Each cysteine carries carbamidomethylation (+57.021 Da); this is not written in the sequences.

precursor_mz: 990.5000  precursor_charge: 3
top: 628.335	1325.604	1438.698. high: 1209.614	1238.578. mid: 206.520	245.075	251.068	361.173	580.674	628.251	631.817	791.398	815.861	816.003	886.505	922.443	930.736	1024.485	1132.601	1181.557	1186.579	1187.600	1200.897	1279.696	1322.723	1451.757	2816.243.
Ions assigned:
y13+	1325.604
y6+	628.335
y14+	1438.698
y12+	1238.578
b9+	1132.601
y11+	1181.557
y8+	922.443
y7+	791.398
Peptide matches:
1. DIDIRKDLYANNVLSGGTTMYPGIADR selected as M+1 | high, 90%
Modifications: none
Monoisotopic mass: 2967.4760 Da
Intensity explained: 55%

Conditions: Organism: Homo sapiens. Sample conditions: material: colon mucosa biopsy (sigmoid); clinical group: ulcerative colitis (non-inflamed tissue); method: nanoLC C18, Q Exactive Plus, positive DDA, label-free. Fragmentation by HCD.